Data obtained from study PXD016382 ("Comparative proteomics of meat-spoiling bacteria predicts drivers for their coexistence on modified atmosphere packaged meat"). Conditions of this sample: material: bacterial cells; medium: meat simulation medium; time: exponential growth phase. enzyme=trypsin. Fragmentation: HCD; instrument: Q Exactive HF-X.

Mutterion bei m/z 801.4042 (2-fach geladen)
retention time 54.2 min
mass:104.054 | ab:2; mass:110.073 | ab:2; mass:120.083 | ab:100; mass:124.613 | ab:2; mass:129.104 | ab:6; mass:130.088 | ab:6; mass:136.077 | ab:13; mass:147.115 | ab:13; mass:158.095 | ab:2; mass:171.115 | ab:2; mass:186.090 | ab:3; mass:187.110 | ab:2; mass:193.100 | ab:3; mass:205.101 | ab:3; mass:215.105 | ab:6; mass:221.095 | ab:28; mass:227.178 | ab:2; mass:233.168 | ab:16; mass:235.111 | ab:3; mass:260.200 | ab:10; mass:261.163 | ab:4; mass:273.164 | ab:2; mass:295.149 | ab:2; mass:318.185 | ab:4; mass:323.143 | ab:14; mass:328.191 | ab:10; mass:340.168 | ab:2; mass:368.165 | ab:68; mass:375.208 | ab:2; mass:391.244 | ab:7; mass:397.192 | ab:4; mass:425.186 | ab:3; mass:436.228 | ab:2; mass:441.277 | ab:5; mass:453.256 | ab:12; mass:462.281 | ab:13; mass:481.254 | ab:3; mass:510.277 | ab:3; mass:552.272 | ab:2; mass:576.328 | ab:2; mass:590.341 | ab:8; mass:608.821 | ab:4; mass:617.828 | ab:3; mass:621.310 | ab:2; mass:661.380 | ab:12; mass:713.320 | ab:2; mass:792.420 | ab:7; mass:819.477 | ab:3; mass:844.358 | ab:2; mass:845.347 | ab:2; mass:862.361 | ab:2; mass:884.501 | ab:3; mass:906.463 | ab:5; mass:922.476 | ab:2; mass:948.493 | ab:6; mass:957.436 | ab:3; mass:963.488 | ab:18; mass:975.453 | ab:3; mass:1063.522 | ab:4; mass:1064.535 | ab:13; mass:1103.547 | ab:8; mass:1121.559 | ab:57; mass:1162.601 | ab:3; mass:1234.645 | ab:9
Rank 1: YGFIGTGNMAQAMIK
Match confidence: 99%
Modified residues: none
Formula: C71H112N18O20S2
Calculated mass: 1600.7742 Da
Matched intensity: 81%
Bonds covered: 13 of 14
Neutral mass: 1600.794 Da
Peak annotations:
F immonium	120.08
b3	368.17
y11	1121.56
b2	221.10
y9	963.49
internal-FI-CO	233.17
y10	1064.54
y1	147.12
y4	462.28
Y immonium	136.08
a4	453.26
y6	661.38
y2	260.20
y12	1234.65
y11-H2O	1103.55
y5	590.34
y7	792.42
y3	391.24
y1-NH3	130.09
y1-H2O	129.10
y8	906.46
y12-H2O^2	608.82
internal-GFI	318.19
internal-FI	261.16
internal-GF	205.10
b4	481.25
y12^2	617.83
a2	193.10
internal-GFIG	375.21
M immonium	104.05
a3	340.17
b6-H2O	621.31
internal-IG	171.12